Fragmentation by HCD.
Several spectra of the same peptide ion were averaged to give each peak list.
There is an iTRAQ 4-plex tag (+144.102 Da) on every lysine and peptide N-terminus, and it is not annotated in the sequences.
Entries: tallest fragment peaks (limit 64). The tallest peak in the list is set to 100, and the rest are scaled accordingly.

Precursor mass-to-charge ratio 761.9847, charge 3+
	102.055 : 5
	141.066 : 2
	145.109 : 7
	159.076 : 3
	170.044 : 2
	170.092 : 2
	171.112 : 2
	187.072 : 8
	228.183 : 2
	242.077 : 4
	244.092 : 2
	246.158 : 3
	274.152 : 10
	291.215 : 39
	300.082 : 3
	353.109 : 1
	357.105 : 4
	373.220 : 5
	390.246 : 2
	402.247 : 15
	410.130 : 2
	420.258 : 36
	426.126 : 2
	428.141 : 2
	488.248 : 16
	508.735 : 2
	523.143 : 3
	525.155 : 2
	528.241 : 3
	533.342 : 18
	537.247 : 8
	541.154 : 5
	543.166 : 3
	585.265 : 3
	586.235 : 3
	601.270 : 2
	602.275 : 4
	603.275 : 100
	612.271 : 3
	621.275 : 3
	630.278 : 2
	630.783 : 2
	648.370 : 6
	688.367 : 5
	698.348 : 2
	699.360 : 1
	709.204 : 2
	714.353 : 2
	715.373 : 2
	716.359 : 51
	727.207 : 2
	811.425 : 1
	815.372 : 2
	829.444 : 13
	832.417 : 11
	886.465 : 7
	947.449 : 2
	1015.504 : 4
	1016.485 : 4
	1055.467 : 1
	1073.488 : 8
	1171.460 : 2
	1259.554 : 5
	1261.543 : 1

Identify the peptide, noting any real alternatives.
EVDDILGEGS(+79.97)DDS(+79.97)DIEK (prob. 99%)

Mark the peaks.
291.215	y1
420.258	y2
533.342	y3
648.370	y4
815.372	y5
274.152	b1
373.220	b2
488.248	b3
603.275	b4
716.359	b5
829.444	b6
886.465	b7
1015.504	b8
402.247	y2-H2O
832.417	y6-H3PO4
947.449	y7-H3PO4
1171.460	y9-H3PO4
586.235	y9-H3PO4++
585.265	b4-H2O
698.348	b5-H2O
246.158	a1
688.367	a5
159.076	int GE-CO
171.112	int LG
187.072	int GE
244.092	int GEG
525.155	int S(+79.97)DIE
102.055	imm(E)
145.109	whole tag
699.360	b5-H2O isotope

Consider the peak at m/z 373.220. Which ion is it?
Peak at m/z 373.220, assigned b2: the first 2 residues (EV), charge 1+.

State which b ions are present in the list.
b1, b2, b3, b4, b5, b6, b7 and b8.

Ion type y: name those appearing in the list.
y1, y2, y3, y4 and y5.

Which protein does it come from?
RNA polymerase II subunit A C-terminal domain phosphatase (Ctdp1, Q7TSG2), residues 851 to 867.